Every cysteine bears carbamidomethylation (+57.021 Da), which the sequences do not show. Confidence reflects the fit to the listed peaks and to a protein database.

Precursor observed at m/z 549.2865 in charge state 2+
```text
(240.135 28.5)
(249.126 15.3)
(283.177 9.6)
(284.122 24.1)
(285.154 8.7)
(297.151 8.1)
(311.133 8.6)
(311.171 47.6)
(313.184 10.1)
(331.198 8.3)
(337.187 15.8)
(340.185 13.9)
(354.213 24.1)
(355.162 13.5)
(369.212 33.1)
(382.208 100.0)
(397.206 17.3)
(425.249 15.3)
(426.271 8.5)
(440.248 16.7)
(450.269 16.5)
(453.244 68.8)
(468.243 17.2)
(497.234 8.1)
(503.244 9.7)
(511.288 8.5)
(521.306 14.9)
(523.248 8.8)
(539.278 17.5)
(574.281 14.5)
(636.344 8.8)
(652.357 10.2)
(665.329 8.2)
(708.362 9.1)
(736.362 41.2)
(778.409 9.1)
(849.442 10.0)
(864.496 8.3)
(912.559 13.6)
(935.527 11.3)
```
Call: APAAAAPEGLMV
Certainty: 99%
Measured neutral mass: 1096.558 Da | Order not shown by the fragments: A1-A3, P7-G9, M11-V12
Ions assigned: 249.126 = y2, 240.135 = b3, 311.171 = b4, 382.208 = b5, 453.244 = b6, 736.362 = b9, 849.442 = b10, 283.177 = a4, 354.213 = a5, 425.249 = a6, 708.362 = a9, 284.122 = int(PEG), 285.154 = int(AAAA), 355.162 = int(APEG), 397.206 = int(PEGL)

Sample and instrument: organism=Arabidopsis thaliana. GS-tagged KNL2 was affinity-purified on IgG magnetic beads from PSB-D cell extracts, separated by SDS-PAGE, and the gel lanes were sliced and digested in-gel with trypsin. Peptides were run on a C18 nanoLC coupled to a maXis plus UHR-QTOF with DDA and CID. Conditions of this sample: extract: IgG bead affinity purification, in-gel tryptic digest. Digestion: trypsin. Data acquired on maXis.